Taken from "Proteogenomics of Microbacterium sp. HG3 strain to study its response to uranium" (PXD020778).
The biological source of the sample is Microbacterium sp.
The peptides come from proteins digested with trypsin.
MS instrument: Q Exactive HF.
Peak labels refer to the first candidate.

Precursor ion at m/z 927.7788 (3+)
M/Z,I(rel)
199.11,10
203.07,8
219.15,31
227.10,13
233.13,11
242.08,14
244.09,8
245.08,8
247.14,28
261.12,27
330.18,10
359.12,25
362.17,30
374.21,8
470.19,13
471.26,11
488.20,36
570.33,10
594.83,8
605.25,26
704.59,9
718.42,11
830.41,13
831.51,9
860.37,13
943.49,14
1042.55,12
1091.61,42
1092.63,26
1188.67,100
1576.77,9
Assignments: y6 at 718.42 | y7 at 831.51 | y9 at 1091.61 | y10 at 1188.67 | y10(2+) at 594.83 | y14 at 1576.77 | b2 at 247.14 | b3 at 362.17 | b6 at 605.25 | a2 at 219.15 | int. EP-28 at 199.11 | int. SD at 203.07 | int. EP at 227.10 | int. PY-28 at 233.13 | int. DAG at 244.09 | int. DE at 245.08 | int. PY at 261.12 | int. PYI at 374.21 | int. PPYI at 471.26 | int. PSTSD at 488.20
Putative peptide: VFDAGDPSTSDIGSDEPPYIVMELVK
Reliability: 0.90
Modifications: none | Calculated monoisotopic mass: 2780.3102 Da | Precursor neutral mass: 2780.315 Da | Order not fixed by the main ion series: V1-F2, A4-D6, P7-I12, G13-E16, P18-Y19, V21-K26